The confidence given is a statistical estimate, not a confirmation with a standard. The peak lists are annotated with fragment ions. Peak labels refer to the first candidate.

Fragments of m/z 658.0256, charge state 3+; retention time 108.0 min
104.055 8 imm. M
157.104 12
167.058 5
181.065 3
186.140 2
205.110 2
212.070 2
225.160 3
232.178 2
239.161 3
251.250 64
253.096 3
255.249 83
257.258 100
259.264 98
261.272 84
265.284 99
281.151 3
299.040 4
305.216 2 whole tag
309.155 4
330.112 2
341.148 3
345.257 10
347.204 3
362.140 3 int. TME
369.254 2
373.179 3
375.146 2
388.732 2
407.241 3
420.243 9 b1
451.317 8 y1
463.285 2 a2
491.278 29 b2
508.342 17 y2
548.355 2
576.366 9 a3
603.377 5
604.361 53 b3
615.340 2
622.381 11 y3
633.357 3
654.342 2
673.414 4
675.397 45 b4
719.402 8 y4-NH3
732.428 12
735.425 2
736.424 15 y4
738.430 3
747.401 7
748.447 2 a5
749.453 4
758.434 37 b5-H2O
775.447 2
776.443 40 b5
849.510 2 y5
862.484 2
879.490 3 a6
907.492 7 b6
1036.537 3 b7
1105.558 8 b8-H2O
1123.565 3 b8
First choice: [+304.2071]-DAIATMESINNGK[+304.2071] (prob. 0.99)
Modifications: a TMTpro tag on the N-terminus and a TMTpro tag on K13
Molecular formula: C71[13C]14H144N18[15N]4O28S
Monoisotopic mass: 1971.0592 Da
Mass error: -2.2 ppm
Intensity explained: 33%
Cleavages seen: 12 of 12
Neutral mass: 1971.055 Da

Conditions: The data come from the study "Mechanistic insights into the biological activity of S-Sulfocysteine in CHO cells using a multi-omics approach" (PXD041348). Species of origin: Cricetulus griseus. The sample: run type: fraction series; strain: CHO-K1 GS; material: cells; extract: tryptic peptides, high pH reversed-phase fraction; fraction: fraction 2. The enzyme used for digestion was trypsin. Which instrument? timsTOF Pro.